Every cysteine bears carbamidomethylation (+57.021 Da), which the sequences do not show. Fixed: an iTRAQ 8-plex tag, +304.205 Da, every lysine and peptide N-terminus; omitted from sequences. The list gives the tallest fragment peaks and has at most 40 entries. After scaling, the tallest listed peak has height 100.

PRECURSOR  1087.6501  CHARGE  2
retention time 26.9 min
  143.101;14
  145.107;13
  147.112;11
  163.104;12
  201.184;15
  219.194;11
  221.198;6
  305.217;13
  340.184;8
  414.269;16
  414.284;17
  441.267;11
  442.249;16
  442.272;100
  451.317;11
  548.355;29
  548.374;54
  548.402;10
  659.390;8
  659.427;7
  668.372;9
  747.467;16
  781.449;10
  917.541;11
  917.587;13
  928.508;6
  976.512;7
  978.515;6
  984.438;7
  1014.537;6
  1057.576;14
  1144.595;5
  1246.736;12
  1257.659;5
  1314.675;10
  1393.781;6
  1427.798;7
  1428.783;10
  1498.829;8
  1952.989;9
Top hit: HPELFESLGIAQPK
Chance of being right: 0.99
Modifications: only the fixed ones
Theoretical neutral mass: 2173.2357 Da
Intensity explained: 57%
Bonds covered: 12 of 13
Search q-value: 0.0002
Neutral mass: 2173.286 Da
Fragment matches: {"b1+": 442.272, "y2+": 548.374, "a1+": 414.269, "y4+": 747.467, "b6+": 1057.576, "y6+": 917.587, "y9+": 1246.736, "y1+": 451.317, "b4+": 781.449, "b9+": 1314.675, "b3+": 668.372, "b11+": 1498.829, "int. PEL": 340.184, "y3-NH3+": 659.390, "b10+": 1427.798, "b5+": 928.508, "y10+": 1393.781, "b7+": 1144.595, "b8+": 1257.659}

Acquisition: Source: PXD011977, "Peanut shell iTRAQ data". The sample originates from Arachis hypogaea. Conditions of this sample: run type: fraction series; material: shell; extract: high-pH reversed-phase peptide fraction; itraq channels: mixed treatment conditions. The enzyme used for digestion was trypsin. What were the spectra measured on? TripleTOF 5600.